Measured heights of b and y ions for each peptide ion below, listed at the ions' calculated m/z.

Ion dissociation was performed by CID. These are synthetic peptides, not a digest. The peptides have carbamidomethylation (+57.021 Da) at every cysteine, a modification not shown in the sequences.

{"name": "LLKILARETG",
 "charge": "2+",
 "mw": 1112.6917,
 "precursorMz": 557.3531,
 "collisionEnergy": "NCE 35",
 "mzs": [227.175, 326.741, 355.270, 404.792, 444.269, 462.231, 468.354, 469.313, 500.811, 519.837, 533.268, 581.438, 646.352, 652.476, 759.436, 808.577, 887.531, 937.619, 1000.615],
 "intensities": [60, 10, 120, 20, 999, 160, 480, 230, 430, 649, 380, 140, 789, 50, 749, 50, 250, 30, 20],
 "label": ["b2", "b6^2", "b3", "b7^2", "y8^2", "y4", "b4", "b8^2", "y9^2", "b9^2", "y5", "b5", "y6", "b6", "y7", "b7", "y8", "b8", "y9"]}

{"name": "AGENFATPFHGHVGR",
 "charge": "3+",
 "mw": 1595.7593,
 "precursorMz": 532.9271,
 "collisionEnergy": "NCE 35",
 "mzs": [175.119, 232.140, 234.638, 258.108, 263.148, 331.209, 372.151, 405.212, 453.738, 468.268, 504.262, 519.220, 525.289, 539.781, 590.257, 613.315, 633.786, 662.348, 670.336, 683.320, 691.305, 711.831, 734.858, 763.368, 809.417, 906.469],
 "intensities": [10, 30, 20, 80, 20, 130, 90, 60, 819, 50, 709, 310, 160, 490, 80, 509, 20, 190, 999, 30, 490, 20, 180, 150, 60, 50],
 "label": ["y1", "y2", "y4^2", "b3", "y5^2", "y3", "b4", "y7^2", "y8^2", "y4", "y9^2", "b5", "y5", "y10^2", "b6", "y11^2", "b12^2", "y6", "y12^2", "b13^2", "b7", "b14^2", "y13^2", "y14^2", "y7", "y8"]}

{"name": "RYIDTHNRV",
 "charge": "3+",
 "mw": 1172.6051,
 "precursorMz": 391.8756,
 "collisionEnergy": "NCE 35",
 "mzs": [194.619, 263.148, 274.187, 313.672, 371.186, 433.256, 525.289, 548.283, 649.330],
 "intensities": [20, 120, 20, 999, 80, 10, 30, 490, 30],
 "label": ["y3^2", "y4^2", "y2", "y5^2", "y6^2", "b3", "y4", "b4", "b5"]}

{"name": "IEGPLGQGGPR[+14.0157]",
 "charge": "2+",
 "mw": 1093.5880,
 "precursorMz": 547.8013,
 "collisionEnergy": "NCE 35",
 "mzs": [189.135, 243.134, 286.187, 300.155, 343.209, 349.701, 397.208, 398.227, 400.230, 426.738, 491.259, 510.292, 528.289, 567.314, 585.310, 695.372, 698.394, 752.394, 795.447, 809.415, 852.469, 906.468, 981.511],
 "intensities": [30, 90, 30, 40, 50, 10, 20, 140, 200, 999, 140, 110, 80, 30, 250, 40, 30, 20, 80, 10, 370, 30, 20],
 "label": ["y1", "b2", "y2", "b3", "y3", "y7^2", "b4", "y8^2", "y4", "y9^2", "y10^2", "b5", "y5", "b6", "y6", "b7", "y7", "b8", "y8", "b9", "y9", "b10", "y10"]}

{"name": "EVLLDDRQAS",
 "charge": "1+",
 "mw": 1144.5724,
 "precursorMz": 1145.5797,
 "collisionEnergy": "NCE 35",
 "mzs": [461.247, 576.274, 685.340, 691.301, 841.441, 917.469, 969.500, 1016.537, 1040.537],
 "intensities": [729, 999, 30, 110, 280, 110, 160, 470, 699],
 "label": ["y4", "y5", "b6", "y6", "b7", "y8", "b8", "y9", "b9"]}

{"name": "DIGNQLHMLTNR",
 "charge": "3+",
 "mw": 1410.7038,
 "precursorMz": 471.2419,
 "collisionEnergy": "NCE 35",
 "mzs": [229.118, 386.200, 442.742, 563.793, 592.304],
 "intensities": [60, 10, 30, 20, 999],
 "label": ["b2", "y6^2", "y7^2", "y9^2", "y10^2"]}

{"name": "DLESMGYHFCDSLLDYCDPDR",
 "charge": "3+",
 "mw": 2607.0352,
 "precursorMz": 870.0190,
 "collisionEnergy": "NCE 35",
 "mzs": [358.161, 387.199, 413.163, 445.193, 470.677, 502.226, 527.219, 540.726, 576.233, 583.761, 620.742, 627.277, 633.255, 662.256, 678.255, 684.790, 721.771, 764.806, 778.313, 796.318, 825.320, 834.855, 838.340, 892.369, 906.869, 933.377, 940.346, 973.900, 988.401, 1016.912, 1053.431, 1080.446, 1082.432, 1111.429, 1125.948, 1159.956, 1166.515, 1190.469, 1217.469, 1240.476, 1247.011, 1253.547, 1355.503, 1368.574, 1442.535, 1555.619, 1668.703, 1783.730],
 "intensities": [30, 230, 60, 50, 10, 180, 110, 10, 30, 20, 40, 30, 20, 440, 60, 20, 180, 160, 599, 60, 589, 769, 90, 300, 50, 20, 999, 360, 70, 250, 719, 30, 100, 280, 370, 20, 40, 270, 40, 50, 10, 40, 50, 20, 40, 90, 30, 20],
 "label": ["b3", "y3", "y6^2", "b4", "y7^2", "y4", "y8^2", "b9^2", "b5", "y9^2", "b10^2", "y10^2", "b6", "y5", "b11^2", "y11^2", "b12^2", "y12^2", "b13^2", "b7", "y6", "b14^2", "y13^2", "b15^2", "y14^2", "b8", "y7", "b16^2", "y15^2", "y16^2", "y8", "b9", "y17^2", "b18^2", "y18^2", "b19^2", "y9", "y19^2", "b20^2", "b10", "y20^2", "y10", "b11", "y11", "b12", "b13", "b14", "b15"]}

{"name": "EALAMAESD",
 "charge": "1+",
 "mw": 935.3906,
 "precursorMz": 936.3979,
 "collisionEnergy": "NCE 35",
 "mzs": [314.171, 385.208, 421.157, 516.249, 552.197, 587.286, 623.234, 716.328, 736.318, 803.360],
 "intensities": [10, 40, 40, 230, 190, 410, 180, 999, 150, 699],
 "label": ["b3", "b4", "y4", "b5", "y5", "b6", "y6", "b7", "y7", "b8"]}

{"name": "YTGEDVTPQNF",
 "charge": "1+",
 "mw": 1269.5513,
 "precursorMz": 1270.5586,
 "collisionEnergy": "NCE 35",
 "mzs": [408.188, 505.241, 566.209, 606.288, 665.278, 766.325, 863.378, 991.437, 1006.448, 1105.480, 1107.495],
 "intensities": [10, 440, 10, 220, 10, 80, 10, 70, 70, 999, 20],
 "label": ["y3", "y4", "b5", "y5", "b6", "b7", "b8", "b9", "y9", "b10", "y10"]}

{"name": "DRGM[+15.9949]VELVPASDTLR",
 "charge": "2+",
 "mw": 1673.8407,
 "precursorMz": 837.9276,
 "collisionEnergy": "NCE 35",
 "mzs": [389.251, 704.303, 759.400, 780.414, 858.468, 916.456, 971.552, 1100.595, 1286.604, 1403.720],
 "intensities": [428, 95, 380, 999, 95, 190, 190, 95, 333, 48],
 "label": ["y3", "b6", "y7", "y14^2", "y8", "b8", "y9", "y10", "b12", "y13"]}

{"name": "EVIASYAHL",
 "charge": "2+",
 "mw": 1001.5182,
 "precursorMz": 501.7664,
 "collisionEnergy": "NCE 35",
 "mzs": [229.118, 269.161, 331.169, 340.198, 342.202, 387.711, 413.239, 436.219, 437.245, 590.293, 661.330, 663.335, 774.414, 871.431],
 "intensities": [190, 260, 20, 330, 90, 440, 120, 589, 30, 999, 799, 20, 400, 190],
 "label": ["b2", "y2", "y6^2", "y3", "b3", "y7^2", "b4", "b8^2", "y8^2", "y5", "y6", "b6", "y7", "b8"]}